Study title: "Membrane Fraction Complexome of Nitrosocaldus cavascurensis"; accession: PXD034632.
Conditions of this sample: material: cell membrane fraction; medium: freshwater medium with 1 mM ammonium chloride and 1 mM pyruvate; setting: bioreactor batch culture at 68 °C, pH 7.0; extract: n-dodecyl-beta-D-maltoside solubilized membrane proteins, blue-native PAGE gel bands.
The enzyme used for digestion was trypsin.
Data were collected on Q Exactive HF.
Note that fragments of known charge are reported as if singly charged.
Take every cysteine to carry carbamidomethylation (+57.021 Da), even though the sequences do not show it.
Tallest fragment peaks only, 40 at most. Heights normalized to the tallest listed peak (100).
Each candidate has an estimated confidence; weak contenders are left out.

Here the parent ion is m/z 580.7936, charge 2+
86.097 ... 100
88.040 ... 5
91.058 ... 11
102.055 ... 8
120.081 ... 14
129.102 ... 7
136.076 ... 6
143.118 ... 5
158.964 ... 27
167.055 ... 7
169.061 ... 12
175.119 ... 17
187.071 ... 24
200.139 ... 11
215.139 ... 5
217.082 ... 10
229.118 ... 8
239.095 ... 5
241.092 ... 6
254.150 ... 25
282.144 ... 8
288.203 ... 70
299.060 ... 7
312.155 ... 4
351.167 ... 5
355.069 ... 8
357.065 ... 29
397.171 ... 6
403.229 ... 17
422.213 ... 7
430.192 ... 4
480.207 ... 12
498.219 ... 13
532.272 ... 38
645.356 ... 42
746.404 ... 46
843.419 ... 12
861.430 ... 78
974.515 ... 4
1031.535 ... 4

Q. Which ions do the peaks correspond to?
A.
175.12  y1
288.20  y2
403.23  y3
532.27  y4
645.36  y5
746.40  y6
861.43  y7
974.52  y8
1031.54  y9
187.07  b2
843.42  y7-H2O
422.21  y7-H2O++
169.06  b2-H2O
282.14  b3-H2O
397.17  b4-H2O
498.22  b5-H2O
102.06  a1
215.14  int. TL
217.08  int. DT
229.12  int. ID
86.10  imm. L/I
88.04  imm. D

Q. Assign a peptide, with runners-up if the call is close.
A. EGIDTLEDLR
Posterior probability: 99%
Lower-ranked matches: n/a

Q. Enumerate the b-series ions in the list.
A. b2.

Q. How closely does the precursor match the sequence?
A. Calculation gives m/z 580.7933, hence an error of +0.5 ppm.